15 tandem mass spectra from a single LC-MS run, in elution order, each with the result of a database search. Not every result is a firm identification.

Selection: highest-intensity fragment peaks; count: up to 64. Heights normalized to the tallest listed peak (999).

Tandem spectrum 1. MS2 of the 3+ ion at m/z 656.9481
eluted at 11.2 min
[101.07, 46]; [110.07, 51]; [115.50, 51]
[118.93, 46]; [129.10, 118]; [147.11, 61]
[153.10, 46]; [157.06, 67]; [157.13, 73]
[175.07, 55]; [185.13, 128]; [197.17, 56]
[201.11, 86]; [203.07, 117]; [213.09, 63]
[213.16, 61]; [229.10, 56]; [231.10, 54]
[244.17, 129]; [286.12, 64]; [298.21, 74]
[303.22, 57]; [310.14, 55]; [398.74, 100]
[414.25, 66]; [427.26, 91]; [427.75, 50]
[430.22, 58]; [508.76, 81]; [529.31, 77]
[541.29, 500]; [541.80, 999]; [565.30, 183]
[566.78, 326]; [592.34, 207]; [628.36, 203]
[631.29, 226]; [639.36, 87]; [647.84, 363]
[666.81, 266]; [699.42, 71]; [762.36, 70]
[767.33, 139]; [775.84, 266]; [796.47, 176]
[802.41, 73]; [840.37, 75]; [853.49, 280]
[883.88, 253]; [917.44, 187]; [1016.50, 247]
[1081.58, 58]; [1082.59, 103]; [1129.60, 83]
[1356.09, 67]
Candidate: SDSEW[Dioxidation]AEGSEGGRVEEGR (toss-up, 40%)
Annotation: 175.07 -> a2, 203.07 -> b2, 430.22 -> y8++, 566.78 -> y11++, 631.29 -> y12++, 666.81 -> y13++, 767.33 -> y14-NH3++, 775.84 -> y14++, 840.37 -> y15++, 883.88 -> y16++

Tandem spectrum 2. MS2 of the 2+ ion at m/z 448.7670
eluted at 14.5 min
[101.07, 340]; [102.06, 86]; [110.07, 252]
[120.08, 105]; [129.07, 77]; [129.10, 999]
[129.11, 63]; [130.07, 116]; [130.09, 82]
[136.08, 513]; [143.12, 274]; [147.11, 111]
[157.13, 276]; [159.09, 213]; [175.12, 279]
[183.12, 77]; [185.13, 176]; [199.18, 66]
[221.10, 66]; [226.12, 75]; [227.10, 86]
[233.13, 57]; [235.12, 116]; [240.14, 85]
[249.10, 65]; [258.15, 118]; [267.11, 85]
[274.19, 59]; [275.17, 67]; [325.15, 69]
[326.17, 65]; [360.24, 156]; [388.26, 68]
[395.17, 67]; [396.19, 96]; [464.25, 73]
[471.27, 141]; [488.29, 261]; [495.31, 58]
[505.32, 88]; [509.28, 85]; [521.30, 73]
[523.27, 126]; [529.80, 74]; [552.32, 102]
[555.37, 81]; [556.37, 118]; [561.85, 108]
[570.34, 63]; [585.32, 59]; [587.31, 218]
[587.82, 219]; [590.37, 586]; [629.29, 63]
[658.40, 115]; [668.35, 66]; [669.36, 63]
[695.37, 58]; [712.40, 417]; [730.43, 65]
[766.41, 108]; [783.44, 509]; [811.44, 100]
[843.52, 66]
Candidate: LANLN[Ammonia-loss]LQK (long shot, 35%) or LAN[Ammonia-loss]LNLQK (long shot, 35%)
Positional isomers that this scan does not fully resolve.
Annotation (first sequence): 101.07 -> imm. Q, 129.10 -> y1-H2O, 130.09 -> y1-NH3, 147.11 -> y1, 157.13 -> a2, 185.13 -> b2, 258.15 -> y2-NH3, 275.17 -> y2, 325.15 -> internal NLN[Ammonia-loss], 388.26 -> y3, 396.19 -> internal ANLN[Ammonia-loss], 509.28 -> b5, 695.37 -> y6-NH3, 712.40 -> y6, 766.41 -> y7-NH3, 783.44 -> y7

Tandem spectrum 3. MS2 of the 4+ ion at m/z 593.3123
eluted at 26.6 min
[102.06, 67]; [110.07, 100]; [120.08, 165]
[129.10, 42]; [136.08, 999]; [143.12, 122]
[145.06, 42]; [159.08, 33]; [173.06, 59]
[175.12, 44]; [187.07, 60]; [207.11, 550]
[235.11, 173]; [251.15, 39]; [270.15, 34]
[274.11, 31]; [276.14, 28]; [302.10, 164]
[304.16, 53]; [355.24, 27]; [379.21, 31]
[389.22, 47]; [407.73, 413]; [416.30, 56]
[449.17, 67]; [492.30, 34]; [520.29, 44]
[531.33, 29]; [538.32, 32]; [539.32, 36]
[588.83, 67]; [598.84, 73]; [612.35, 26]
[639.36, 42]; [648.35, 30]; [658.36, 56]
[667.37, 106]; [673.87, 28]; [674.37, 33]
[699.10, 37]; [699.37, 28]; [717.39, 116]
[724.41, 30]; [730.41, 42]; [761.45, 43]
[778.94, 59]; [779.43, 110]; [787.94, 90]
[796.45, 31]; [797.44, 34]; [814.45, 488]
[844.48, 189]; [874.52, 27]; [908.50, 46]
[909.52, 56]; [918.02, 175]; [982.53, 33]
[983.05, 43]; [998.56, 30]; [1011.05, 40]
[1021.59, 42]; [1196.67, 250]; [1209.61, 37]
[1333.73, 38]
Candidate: YAN[Deamidated]GEFIQIHPTAIPGEDKLR (very likely, 90%) or YANGEFIQIHPTAIPGEDKLR with an M+1 precursor (long shot, 5%)
The 1 Da shift has two readings: isotope or deamidation.
Annotation (first sequence): 102.06 -> imm. E, 110.07 -> imm. H, 120.08 -> imm. F, 136.08 -> imm. Y, 145.06 -> internal N[Deamidated]G-CO, 159.08 -> internal AN[Deamidated]-CO, 173.06 -> internal N[Deamidated]G, 175.12 -> y1, 187.07 -> internal AN[Deamidated], 207.11 -> a2, 235.11 -> b2, 251.15 -> internal IH, 270.15 -> internal PTA, 302.10 -> internal N[Deamidated]GE, 355.24 -> internal IQI, 379.21 -> internal QIH, 389.22 -> internal FIQ, 407.73 -> y7++, 416.30 -> y3, 449.17 -> internal N[Deamidated]GEF, 492.30 -> internal IQIH, 531.33 -> y4, 598.84 -> y11++, 612.35 -> y16+++, 658.36 -> y12-H2O++, 667.37 -> y12++, 674.37 -> y18+++, 717.39 -> y6, 778.94 -> y14-H2O++, 779.43 -> y14-NH3++, 787.94 -> y14++, 814.45 -> y7, 844.48 -> y15++, 909.52 -> y8-H2O, 918.02 -> y16++, 982.53 -> y17++, 998.56 -> y9, 1011.05 -> y18++, 1196.67 -> y11, 1333.73 -> y12

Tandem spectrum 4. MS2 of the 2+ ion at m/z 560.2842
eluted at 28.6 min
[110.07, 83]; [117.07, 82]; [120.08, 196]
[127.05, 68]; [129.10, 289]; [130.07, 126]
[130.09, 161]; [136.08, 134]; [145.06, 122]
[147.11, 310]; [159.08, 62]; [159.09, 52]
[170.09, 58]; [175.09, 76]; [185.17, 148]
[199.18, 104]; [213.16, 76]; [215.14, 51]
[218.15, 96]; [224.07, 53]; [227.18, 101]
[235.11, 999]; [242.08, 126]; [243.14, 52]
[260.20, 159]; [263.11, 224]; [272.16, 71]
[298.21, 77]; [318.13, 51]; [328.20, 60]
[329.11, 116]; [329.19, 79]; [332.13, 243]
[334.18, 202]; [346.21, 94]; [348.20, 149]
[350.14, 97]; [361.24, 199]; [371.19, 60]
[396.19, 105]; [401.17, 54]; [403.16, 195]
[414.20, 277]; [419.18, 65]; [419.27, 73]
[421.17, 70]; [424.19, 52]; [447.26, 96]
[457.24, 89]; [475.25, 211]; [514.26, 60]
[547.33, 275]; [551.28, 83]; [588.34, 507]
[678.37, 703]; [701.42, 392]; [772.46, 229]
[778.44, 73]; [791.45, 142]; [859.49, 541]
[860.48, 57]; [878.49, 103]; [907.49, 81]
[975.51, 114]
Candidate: GSD[Dehydrated]SIMWTLK (likely, 75%) or GSDS[Dehydrated]IMWTLK (long shot, 5%) or GS[Dehydrated]DSIMWTLK (long shot, 5%)
Positional isomers that this scan does not fully resolve.
Annotation (first sequence): 117.07 -> a2, 127.05 -> b2-H2O, 129.10 -> y1-H2O, 130.09 -> y1-NH3, 145.06 -> b2, 147.11 -> y1, 159.09 -> imm. W, 224.07 -> b3-H2O, 242.08 -> b3, 260.20 -> y2, 329.11 -> b4, 361.24 -> y3, 401.17 -> internal MWT-H2O, 419.18 -> internal MWT, 424.19 -> b5-H2O, 547.33 -> y4, 551.28 -> precursor-H2O++, 678.37 -> y5, 791.45 -> y6, 860.48 -> y7-H2O, 878.49 -> y7, 975.51 -> y8

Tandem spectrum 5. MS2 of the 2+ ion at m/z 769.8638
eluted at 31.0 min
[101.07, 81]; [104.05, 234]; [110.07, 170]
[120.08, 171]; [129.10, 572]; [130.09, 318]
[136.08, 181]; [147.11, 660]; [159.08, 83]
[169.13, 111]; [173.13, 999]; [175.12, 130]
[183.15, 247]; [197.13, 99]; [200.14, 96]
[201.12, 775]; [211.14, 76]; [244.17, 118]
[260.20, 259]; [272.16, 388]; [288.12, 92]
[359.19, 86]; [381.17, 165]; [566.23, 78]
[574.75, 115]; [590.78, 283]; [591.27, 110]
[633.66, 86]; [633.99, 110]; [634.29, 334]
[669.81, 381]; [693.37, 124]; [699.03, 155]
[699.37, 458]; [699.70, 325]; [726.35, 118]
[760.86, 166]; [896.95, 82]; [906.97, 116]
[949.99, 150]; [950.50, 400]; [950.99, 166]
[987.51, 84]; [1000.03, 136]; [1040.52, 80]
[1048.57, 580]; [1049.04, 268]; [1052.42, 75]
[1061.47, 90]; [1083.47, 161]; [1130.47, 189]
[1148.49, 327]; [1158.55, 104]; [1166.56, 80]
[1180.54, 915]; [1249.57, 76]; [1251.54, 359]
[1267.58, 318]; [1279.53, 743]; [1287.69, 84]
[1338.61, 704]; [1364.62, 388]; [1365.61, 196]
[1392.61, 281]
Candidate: SIASPGESYFSMIK with a sodium ion in place of a proton (+21.982 Da) (unlocalised) (very likely, 90%)
Annotation: 104.05 -> imm. M, 120.08 -> imm. F, 129.10 -> y1-H2O, 130.09 -> y1-NH3, 136.08 -> imm. Y, 147.11 -> y1, 159.08 -> internal AS, 173.13 -> a2, 201.12 -> b2, 244.17 -> a3, 260.20 -> y2, 272.16 -> b3, 359.19 -> b4, 590.78 -> y10++, 634.29 -> y11++, 669.81 -> y12++, 726.35 -> y13++, 760.86 -> precursor-H2O++, 1061.47 -> b10, 1083.47 -> y9, 1130.47 -> b11-H2O, 1148.49 -> b11, 1180.54 -> y10, 1249.57 -> y11-H2O, 1251.54 -> a12, 1267.58 -> y11, 1279.53 -> b12, 1338.61 -> y12, 1364.62 -> a13, 1392.61 -> b13

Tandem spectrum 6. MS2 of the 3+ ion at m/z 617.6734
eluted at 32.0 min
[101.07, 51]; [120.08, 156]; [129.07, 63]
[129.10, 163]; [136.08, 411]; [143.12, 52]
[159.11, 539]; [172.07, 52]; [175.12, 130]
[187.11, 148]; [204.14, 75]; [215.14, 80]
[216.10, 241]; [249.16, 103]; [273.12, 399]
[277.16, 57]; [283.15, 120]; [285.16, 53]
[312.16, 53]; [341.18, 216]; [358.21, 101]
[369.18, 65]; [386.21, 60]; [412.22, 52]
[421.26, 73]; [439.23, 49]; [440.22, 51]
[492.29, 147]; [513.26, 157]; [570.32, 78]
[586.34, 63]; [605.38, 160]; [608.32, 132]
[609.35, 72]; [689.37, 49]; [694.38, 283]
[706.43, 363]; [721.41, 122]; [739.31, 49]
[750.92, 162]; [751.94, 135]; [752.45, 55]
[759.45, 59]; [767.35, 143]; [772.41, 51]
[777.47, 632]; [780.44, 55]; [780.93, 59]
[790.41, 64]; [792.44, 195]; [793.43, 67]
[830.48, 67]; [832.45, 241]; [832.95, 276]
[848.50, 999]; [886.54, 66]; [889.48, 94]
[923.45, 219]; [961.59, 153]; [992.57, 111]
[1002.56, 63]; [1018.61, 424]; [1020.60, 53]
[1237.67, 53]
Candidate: SVYLTDEGVKLAEQLGK with an M+1 precursor (very likely, 85%)
Annotation: 101.07 -> imm. Q, 129.10 -> y1-H2O, 136.08 -> imm. Y, 159.11 -> y3++, 187.11 -> b2, 204.14 -> y2, 586.34 -> y11++, 694.38 -> y13++, 750.92 -> y14++, 832.45 -> y15++, 832.95 -> y15++ M+1, 886.54 -> y8

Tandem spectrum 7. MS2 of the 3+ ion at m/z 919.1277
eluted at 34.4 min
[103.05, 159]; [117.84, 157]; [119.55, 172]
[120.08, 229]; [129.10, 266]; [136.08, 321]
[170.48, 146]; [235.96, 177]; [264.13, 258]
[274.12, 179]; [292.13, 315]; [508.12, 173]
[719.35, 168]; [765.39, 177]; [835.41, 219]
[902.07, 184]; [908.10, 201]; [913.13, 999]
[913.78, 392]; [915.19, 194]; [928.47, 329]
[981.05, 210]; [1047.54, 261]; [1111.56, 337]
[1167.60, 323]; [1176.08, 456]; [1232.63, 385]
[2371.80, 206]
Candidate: QYIEEN[Deamidated]WLRPDAPTIYGFNSGVGK (toss-up, 55%)
Annotation: 120.08 -> imm. F, 129.10 -> y1-H2O, 136.08 -> imm. Y, 264.13 -> a2, 274.12 -> b2-H2O, 292.13 -> b2, 765.39 -> y8, 913.13 -> precursor-H2O+++, 928.47 -> y9, 1111.56 -> y20++, 1176.08 -> y21++, 1232.63 -> y22++

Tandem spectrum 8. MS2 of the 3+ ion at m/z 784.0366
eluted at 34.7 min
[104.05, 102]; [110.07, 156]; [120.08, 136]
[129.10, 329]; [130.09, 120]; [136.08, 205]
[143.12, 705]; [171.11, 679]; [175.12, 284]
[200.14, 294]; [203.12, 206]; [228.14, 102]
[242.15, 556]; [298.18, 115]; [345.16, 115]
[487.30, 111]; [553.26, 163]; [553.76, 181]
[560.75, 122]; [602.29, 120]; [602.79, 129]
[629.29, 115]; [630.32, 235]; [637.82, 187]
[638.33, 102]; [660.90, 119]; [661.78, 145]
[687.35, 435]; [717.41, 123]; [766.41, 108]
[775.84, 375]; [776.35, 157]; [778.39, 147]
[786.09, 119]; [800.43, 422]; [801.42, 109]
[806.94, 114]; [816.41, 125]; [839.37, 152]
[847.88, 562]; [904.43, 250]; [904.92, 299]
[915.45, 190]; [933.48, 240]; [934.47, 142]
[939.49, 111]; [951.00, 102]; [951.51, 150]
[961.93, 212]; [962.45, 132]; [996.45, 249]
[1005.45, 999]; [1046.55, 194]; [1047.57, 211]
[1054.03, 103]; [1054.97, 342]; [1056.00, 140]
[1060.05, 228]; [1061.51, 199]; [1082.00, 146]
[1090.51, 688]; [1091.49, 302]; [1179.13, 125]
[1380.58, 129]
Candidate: AVAVSDIPAEEMALDIGPASAER, carrying a calcium ion in place of two protons (+37.947 Da) at an undetermined site (very likely, 90%)
Annotation: 104.05 -> imm. M, 143.12 -> a2, 171.11 -> b2, 175.12 -> y1, 242.15 -> b3, 630.32 -> y6, 687.35 -> y7, 800.43 -> y8, 839.37 -> y16-NH3++, 847.88 -> y16++, 904.43 -> y17++, 915.45 -> y9, 961.93 -> y18++, 996.45 -> y19-H2O++, 1005.45 -> y19++, 1054.97 -> y20++, 1082.00 -> y21-NH3++, 1090.51 -> y21++

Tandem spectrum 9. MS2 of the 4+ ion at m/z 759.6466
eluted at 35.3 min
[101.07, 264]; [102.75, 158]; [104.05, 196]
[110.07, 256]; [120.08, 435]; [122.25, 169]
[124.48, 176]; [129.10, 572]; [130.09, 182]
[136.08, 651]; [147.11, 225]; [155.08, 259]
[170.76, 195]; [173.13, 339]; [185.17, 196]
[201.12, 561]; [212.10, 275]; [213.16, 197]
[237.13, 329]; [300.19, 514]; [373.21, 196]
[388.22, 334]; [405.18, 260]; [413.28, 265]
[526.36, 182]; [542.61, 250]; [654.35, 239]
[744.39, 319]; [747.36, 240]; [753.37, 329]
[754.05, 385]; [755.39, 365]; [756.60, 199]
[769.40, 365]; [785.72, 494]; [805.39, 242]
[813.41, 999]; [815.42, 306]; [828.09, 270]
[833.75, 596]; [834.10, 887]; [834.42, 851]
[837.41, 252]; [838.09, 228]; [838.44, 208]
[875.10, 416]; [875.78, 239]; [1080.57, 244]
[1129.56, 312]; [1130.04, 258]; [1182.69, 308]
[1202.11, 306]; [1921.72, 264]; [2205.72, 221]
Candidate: TVVILPGPPFEMQPMFENHVRPELEK with an M+1 precursor (likely, 65%) or TVVILPGPPFEMQ[Deamidated]PMFENHVRPELEK (long shot, 20%)
The 1 Da shift has two readings: isotope or deamidation.
Annotation (first sequence): 101.07 -> imm. Q, 104.05 -> imm. M, 110.07 -> imm. H, 120.08 -> imm. F, 129.10 -> y1-H2O, 130.09 -> y1-NH3, 147.11 -> y1, 173.13 -> a2, 201.12 -> b2, 300.19 -> b3, 413.28 -> b4, 526.36 -> b5, 542.61 -> y13+++, 753.37 -> y18+++, 785.72 -> y19+++, 813.41 -> y13++, 1129.56 -> y18++, 1202.11 -> b21-NH3++

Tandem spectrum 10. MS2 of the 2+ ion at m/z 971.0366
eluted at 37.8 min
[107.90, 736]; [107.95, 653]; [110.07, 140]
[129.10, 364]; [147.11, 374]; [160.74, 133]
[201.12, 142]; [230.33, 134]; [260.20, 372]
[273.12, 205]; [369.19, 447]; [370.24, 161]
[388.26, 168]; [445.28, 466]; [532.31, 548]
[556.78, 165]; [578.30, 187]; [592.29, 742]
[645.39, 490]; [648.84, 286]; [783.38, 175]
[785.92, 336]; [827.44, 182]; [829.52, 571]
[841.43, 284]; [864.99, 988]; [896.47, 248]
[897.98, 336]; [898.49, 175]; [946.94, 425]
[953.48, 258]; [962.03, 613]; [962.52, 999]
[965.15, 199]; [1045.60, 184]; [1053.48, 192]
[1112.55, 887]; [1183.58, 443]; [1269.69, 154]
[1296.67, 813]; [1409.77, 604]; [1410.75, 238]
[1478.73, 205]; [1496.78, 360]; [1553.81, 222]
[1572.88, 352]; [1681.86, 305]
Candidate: PDRPMSVLTDAILSGQLK (near certain, 99%)
Annotation: 129.10 -> y1-H2O, 147.11 -> y1, 201.12 -> internal LS, 260.20 -> y2, 273.12 -> internal SGQ, 369.19 -> b3, 388.26 -> y3, 445.28 -> y4, 532.31 -> y5, 556.78 -> b10++, 592.29 -> b11++, 645.39 -> y6, 648.84 -> b12++, 783.38 -> b7, 829.52 -> y8, 841.43 -> b16++, 864.99 -> y16++, 896.47 -> b8, 897.98 -> b17++, 962.03 -> precursor-H2O++, 962.52 -> precursor-NH3++, 1045.60 -> y10, 1112.55 -> b10, 1183.58 -> b11, 1296.67 -> b12, 1409.77 -> b13, 1496.78 -> b14, 1553.81 -> b15, 1572.88 -> y15, 1681.86 -> b16

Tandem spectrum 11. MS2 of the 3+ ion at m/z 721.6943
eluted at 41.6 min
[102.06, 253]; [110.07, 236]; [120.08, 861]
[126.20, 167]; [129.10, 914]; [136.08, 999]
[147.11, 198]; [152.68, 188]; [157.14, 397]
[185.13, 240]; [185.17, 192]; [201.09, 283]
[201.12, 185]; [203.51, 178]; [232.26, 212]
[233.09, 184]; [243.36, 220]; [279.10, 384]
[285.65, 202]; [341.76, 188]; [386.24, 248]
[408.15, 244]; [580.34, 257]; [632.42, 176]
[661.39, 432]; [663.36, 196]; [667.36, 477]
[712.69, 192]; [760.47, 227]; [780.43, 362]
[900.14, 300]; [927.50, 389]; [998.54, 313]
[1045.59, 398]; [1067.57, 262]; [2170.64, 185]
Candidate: YDEAGSLDEALAFLSGHPAAK with an M+1 precursor (very likely, 90%)
Annotation: 102.06 -> imm. E, 110.07 -> imm. H, 120.08 -> imm. F, 129.10 -> y1-H2O, 136.08 -> imm. Y, 147.11 -> y1, 157.14 -> internal AL-CO, 185.13 -> internal AL, 201.09 -> internal EA, 201.12 -> y2-NH3, 279.10 -> b2, 386.24 -> y4, 408.15 -> b3, 667.36 -> y7, 780.43 -> y8, 927.50 -> y9, 998.54 -> y10

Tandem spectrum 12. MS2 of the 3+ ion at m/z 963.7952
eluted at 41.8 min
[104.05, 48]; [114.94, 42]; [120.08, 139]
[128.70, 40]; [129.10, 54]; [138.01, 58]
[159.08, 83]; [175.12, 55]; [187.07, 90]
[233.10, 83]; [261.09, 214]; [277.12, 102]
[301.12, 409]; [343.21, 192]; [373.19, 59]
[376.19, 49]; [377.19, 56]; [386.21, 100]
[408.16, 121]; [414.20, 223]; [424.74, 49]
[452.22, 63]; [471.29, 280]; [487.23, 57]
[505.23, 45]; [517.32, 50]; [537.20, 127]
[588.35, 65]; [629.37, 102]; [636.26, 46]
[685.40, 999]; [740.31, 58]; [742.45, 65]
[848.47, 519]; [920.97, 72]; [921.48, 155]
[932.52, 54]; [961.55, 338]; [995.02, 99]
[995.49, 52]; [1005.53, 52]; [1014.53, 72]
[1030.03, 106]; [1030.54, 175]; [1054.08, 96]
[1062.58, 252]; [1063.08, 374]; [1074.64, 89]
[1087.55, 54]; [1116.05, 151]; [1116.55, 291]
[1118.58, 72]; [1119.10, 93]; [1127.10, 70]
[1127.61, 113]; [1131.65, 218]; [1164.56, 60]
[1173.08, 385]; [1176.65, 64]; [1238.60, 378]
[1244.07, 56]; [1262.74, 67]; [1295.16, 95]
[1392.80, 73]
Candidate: unidentified

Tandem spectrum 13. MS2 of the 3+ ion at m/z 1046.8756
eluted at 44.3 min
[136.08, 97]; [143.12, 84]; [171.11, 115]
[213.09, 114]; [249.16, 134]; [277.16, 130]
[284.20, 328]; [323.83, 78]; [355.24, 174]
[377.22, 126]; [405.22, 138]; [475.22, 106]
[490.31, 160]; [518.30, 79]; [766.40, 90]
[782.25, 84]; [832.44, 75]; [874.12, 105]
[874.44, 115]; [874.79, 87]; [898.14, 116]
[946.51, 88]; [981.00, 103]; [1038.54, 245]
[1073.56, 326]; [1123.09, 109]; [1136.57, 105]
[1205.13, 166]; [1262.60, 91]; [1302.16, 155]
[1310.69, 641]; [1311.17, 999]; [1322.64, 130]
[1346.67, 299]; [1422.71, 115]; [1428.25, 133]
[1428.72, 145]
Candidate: GILYAPDYVANAGGLIQVADELQGYNKER with an M+1 precursor (long shot, 30%) or GILYAPDYVAN[Deamidated]AGGLIQVADELQGYNKER (long shot, 20%) or GILYAPDYVANAGGLIQ[Deamidated]VADELQGYNKER (long shot, 10%)
Annotation (first sequence): 136.08 -> imm. Y, 143.12 -> a2, 171.11 -> b2, 284.20 -> b3, 355.24 -> internal LIQ, 475.22 -> internal PDYV, 490.31 -> a5, 518.30 -> b5, 1073.56 -> y20++, 1123.09 -> y21++, 1136.57 -> y9, 1322.64 -> y11

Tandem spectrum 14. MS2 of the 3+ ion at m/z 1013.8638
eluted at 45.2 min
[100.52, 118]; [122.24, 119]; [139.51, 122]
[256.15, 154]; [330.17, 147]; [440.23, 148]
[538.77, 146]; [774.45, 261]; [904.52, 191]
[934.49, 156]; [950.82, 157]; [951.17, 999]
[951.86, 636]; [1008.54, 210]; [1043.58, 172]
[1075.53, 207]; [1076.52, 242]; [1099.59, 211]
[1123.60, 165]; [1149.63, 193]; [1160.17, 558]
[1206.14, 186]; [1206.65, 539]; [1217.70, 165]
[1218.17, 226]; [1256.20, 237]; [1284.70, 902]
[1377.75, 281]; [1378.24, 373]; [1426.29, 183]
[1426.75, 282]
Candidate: none found

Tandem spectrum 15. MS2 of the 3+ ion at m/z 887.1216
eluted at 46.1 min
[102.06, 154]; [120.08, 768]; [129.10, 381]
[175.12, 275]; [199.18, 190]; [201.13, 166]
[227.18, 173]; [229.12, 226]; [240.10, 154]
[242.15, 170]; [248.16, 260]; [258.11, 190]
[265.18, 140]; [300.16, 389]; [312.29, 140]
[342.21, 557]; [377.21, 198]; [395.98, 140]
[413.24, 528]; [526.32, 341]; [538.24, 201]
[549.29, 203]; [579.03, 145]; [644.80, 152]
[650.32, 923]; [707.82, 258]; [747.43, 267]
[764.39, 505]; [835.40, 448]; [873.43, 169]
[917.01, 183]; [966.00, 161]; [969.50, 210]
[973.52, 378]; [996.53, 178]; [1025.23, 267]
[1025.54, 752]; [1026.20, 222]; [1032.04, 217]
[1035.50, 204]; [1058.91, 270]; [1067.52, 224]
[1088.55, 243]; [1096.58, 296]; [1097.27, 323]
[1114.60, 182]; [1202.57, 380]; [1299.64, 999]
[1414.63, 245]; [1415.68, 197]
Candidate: LIDLAPSIAGFFDPN[Ammonia-loss]NGGLSQTAETK (long shot, 20%) or LIDLAPSIAGFFDPNN[Ammonia-loss]GGLSQTAETK (long shot, 20%)
Positional isomers that this scan does not fully resolve.
Annotation (first sequence): 102.06 -> imm. E, 120.08 -> imm. F, 129.10 -> y1-H2O, 199.18 -> a2, 201.13 -> internal SI, 227.18 -> b2, 229.12 -> internal ID, 242.15 -> internal IAG, 248.16 -> y2, 300.16 -> internal DLA, 342.21 -> b3, 377.21 -> y3, 413.24 -> internal IDLA, 526.32 -> b5, 549.29 -> y5, 650.32 -> y13++, 707.82 -> y14++, 764.39 -> y7, 1067.52 -> y21++, 1088.55 -> y11-NH3, 1202.57 -> y12, 1299.64 -> y13, 1414.63 -> y14

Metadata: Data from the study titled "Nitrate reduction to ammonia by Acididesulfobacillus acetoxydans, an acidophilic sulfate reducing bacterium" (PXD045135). The sample material stems from Acididesulfobacillus acetoxydans. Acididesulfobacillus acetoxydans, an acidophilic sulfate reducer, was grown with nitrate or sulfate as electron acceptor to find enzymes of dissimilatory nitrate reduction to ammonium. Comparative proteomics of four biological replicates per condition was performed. Sample details: strain: DSM 29876; material: cells; medium: anoxic basal medium with glycerol and yeast extract; time: mid-exponential phase; treatment: nitrate as electron acceptor (20 mM nitrate). Digestion was done with trypsin. The fragmentation method was HCD, and the measurements were made on Orbitrap Exploris 480.